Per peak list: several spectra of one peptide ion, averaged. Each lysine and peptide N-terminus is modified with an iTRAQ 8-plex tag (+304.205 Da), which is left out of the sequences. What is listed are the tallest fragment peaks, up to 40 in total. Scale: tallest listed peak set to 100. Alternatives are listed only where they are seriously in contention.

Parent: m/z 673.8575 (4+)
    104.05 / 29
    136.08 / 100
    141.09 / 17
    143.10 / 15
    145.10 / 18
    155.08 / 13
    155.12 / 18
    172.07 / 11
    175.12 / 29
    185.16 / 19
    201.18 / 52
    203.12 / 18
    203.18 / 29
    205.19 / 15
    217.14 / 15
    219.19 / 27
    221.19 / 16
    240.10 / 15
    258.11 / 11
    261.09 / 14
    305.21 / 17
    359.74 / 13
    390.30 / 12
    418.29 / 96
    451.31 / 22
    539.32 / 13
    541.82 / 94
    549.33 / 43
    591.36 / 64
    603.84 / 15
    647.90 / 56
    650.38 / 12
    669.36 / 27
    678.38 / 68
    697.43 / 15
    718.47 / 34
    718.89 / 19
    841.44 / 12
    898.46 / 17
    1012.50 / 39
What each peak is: 175.12 is y1 +R, 539.32 is y6^2, 603.84 is y7^2 +E, 669.36 is y8^2 +M, 718.89 is y9^2 +V, 418.29 is b1 +L, 549.33 is b2 +M, 678.38 is b3 +E, 841.44 is b4 +Y, 898.46 is b5 +G, 1012.50 is b6 +N, 390.30 is a1, 650.38 is a3, 172.07 is GN internal, 240.10 is EQ-H2O internal, 258.11 is EQ internal, 261.09 is ME internal, 104.05 is imm(M), 136.08 is imm(Y), 305.21 is whole tag
Putative peptide: LMEYGNMLVMEQENVKR - secure
Modifications: only the fixed ones; Monoisotopic mass: 2691.4008 Da; Protein match: Ribulose bisphosphate carboxylase/oxygenase activase, chloroplastic (RCA, P10896); Residues: 393-409

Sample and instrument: Taxonomy: Arabidopsis thaliana. Acquired with HCD fragmentation.